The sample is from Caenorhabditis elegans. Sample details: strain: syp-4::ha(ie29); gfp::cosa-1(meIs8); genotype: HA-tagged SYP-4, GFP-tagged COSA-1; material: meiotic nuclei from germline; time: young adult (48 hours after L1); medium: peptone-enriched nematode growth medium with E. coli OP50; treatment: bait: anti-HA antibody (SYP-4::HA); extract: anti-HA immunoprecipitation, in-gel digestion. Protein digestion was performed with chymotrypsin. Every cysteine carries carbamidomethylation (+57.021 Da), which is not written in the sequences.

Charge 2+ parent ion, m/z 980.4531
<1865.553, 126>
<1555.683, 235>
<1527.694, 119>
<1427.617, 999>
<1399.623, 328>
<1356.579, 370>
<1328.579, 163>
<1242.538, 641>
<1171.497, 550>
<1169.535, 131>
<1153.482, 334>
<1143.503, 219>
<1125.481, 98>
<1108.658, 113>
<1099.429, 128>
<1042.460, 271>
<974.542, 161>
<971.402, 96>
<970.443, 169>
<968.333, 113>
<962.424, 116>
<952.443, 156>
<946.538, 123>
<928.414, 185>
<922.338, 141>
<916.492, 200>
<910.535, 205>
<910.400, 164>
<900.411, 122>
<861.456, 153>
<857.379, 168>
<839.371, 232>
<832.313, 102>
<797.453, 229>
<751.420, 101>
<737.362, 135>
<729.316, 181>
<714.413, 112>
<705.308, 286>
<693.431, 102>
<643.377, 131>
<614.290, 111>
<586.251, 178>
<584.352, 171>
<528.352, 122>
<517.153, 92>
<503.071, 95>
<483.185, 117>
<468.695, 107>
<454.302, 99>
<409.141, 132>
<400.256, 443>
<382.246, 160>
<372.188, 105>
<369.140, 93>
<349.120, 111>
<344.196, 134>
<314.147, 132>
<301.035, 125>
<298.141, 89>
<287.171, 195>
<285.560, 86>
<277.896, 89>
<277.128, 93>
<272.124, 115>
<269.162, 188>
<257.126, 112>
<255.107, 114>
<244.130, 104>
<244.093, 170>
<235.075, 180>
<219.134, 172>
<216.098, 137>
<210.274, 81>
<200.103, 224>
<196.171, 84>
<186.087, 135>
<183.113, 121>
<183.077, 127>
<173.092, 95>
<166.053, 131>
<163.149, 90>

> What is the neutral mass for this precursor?
Result 1958.892 Da; calc: (m/z − 1.00728) × 2.

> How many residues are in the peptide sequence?
Number of residues: 19.

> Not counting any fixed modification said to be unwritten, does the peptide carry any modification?
No modifications to list.

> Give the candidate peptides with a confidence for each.
EAADARDQANEANAQVSSL (secure)

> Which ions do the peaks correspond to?
219.134 y2, 272.124 b3, 614.290 b6, 729.316 b7, 857.379 b8, 928.414 b9, 1042.460 b10, 1171.497 b11, 586.251 b11^2+, 1242.538 b12, 1356.579 b13, 1427.617 b14, 1555.683 b15, 183.077 b2-H2O, 369.140 b4-H2O, 839.371 b8-H2O, 910.400 b9-H2O, 1153.482 b11-H2O, 705.308 b14-H2O^2+, 173.092 a2, 244.130 a3, 1143.503 a11, 1328.579 a13, 1399.623 a14, 257.126 ANA internal, 314.147 QAN internal

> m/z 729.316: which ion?
m/z 729.316 is labelled b7, which refers to the first 7 residues (EAADARD), charge 1+.